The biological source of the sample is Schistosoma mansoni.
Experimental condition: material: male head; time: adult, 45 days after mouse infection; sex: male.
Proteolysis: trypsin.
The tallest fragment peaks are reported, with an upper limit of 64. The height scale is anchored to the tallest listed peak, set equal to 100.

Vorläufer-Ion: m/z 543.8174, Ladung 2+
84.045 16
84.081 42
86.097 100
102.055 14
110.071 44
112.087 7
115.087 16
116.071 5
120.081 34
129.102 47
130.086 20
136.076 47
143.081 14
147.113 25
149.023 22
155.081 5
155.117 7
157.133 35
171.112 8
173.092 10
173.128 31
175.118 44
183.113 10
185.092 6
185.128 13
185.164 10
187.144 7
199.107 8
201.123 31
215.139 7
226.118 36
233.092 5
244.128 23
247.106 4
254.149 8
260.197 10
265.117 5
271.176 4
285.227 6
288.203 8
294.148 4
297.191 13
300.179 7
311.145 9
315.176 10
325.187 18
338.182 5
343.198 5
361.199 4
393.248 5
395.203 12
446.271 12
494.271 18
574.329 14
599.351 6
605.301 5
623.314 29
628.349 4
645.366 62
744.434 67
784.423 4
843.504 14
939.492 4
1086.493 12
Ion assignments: y1 +R at 175.118, y2 +L at 288.203, y4 +GT at 446.271, y5 +Q at 574.329, y6 +A at 645.366, y7 +V at 744.434, y8 +V at 843.504, b2 +AA at 143.081, b3 +T at 244.128, b4 +V at 343.198, y2-NH3 at 271.176, b3-H2O at 226.118, b4-H2O at 325.187, a2 at 115.087, Imm-Q-NH3 at 84.045, Imm-L/I at 86.097, Imm-R-NH3 at 112.087
Proposed sequence: AATVVAQGTLR
Confidence: 99%
Alternatives: none in contention
Elemental formula: C46H83N15O15
Matched intensity: 41%
Bond coverage: 8 of 10
Protein match: Camp-dependent protein kinase type I-beta regulatory subunit, putative (A0A3Q0KDY6)
Order not shown by the fragments: G8-T9